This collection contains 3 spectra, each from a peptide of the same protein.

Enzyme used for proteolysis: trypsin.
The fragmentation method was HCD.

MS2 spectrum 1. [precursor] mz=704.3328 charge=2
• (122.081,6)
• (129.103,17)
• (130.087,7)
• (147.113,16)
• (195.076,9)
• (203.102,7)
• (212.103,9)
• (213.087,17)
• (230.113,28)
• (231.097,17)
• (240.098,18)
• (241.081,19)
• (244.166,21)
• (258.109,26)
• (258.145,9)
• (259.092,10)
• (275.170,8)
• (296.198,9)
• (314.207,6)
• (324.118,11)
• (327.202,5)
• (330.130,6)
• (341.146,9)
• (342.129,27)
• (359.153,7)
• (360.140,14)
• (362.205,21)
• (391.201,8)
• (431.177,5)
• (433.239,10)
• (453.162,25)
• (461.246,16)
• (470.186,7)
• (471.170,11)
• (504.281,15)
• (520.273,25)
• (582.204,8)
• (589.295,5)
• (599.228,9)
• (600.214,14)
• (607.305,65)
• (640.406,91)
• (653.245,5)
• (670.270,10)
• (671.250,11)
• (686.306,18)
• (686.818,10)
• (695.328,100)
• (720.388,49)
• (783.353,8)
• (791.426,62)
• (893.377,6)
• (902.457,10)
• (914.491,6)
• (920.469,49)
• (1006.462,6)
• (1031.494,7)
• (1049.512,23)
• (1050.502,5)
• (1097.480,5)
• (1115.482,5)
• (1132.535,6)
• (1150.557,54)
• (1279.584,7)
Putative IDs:
1. QETEEALSSASQK [very strong]
Interpreted peaks: y1-H2O (129.103), y1-NH3 (130.087), y1 (147.113), int ET-CO (203.102), int ET-H2O (213.087), a2 (230.113), int ET (231.097), b2-H2O (240.098), b2-NH3 (241.081), b2 (258.109), y2-NH3 (258.145), int EE (259.092), y2 (275.170), int EEA (330.130), b3-H2O (341.146), b3-NH3 (342.129), b3 (359.153), int ETE (360.140), y3 (362.205), int TEEA (431.177), y4 (433.239), b4-H2O (470.186), b4-NH3 (471.170), y5 (520.273), y6-H2O (589.295), b5-H2O (599.228), b5-NH3 (600.214), y6 (607.305), b6-H2O (670.270), b6-NH3 (671.250), parent-H2O^2 (695.328), y7 (720.388), b7-H2O (783.353), y8 (791.426), y9-H2O (902.457), y9 (920.469), y10-H2O (1031.494), y10 (1049.512), b11-H2O (1115.482), y11 (1150.557)

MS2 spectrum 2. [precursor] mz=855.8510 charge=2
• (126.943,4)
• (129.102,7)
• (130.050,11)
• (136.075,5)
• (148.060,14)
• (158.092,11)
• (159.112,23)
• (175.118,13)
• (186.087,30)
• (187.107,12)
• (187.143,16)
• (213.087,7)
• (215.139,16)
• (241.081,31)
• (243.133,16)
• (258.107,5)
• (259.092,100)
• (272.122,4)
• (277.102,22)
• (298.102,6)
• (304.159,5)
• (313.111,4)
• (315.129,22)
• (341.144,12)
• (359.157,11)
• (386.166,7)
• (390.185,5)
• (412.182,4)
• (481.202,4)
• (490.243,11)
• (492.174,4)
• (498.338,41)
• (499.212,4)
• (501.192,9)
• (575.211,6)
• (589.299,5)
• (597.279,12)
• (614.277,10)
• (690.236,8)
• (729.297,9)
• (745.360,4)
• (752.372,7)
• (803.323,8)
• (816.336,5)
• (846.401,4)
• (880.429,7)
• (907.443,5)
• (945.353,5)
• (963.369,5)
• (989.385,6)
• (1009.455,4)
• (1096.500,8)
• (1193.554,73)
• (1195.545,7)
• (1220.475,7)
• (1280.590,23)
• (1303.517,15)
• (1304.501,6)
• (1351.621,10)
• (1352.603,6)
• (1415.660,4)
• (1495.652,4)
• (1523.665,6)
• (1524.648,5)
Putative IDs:
1. NAEADLDSM(ox)QETIEE [very strong]
Interpreted peaks: y1-H2O (130.050), y1 (148.060), a2 (158.092), b2 (186.087), y2-H2O (259.092), int AEA (272.122), y2 (277.102), b3-NH3 (298.102), b3 (315.129), int QET-H2O (341.144), int QET (359.157), b4 (386.166), y3 (390.185), int SM(ox)QE (492.174), b5 (501.192), b6 (614.277), b7 (729.297), b8 (816.336), b9-H2O (945.353), b9 (963.369), b11 (1220.475), b12-H2O (1303.517), b12-NH3 (1304.501)

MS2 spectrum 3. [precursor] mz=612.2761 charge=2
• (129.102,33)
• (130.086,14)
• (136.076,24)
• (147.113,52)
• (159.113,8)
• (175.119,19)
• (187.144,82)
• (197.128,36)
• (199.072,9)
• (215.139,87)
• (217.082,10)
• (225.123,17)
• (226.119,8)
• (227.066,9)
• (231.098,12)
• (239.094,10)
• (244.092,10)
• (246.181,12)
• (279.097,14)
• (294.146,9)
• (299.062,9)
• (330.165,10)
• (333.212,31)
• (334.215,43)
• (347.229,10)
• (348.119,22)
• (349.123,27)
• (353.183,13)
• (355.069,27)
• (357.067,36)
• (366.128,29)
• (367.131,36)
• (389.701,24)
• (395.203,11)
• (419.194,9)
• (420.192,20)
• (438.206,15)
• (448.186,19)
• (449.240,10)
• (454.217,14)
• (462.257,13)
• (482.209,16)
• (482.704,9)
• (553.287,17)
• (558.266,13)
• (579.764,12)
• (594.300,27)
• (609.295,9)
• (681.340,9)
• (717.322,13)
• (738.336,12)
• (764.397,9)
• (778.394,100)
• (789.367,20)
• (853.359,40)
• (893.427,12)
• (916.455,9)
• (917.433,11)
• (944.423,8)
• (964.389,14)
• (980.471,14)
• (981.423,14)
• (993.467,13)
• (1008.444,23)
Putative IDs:
1. ELQDEM(ox)DSLK [very strong]
Interpreted peaks: y1-H2O (129.102), y1-NH3 (130.086), y1 (147.113), a2 (215.139), b2-H2O (225.123), y3 (347.229), b3-H2O (353.183), y4 (462.257), y8-H2O^2 (482.209), y8-NH3^2 (482.704), y5 (609.295), y6 (738.336), y7-CH4SO (789.367), y7 (853.359), y8-NH3 (964.389), y8 (981.423)

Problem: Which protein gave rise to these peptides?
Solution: Myosin heavy chain, striated muscle (AWC38_SpisGene5058, A0A2B4SM05).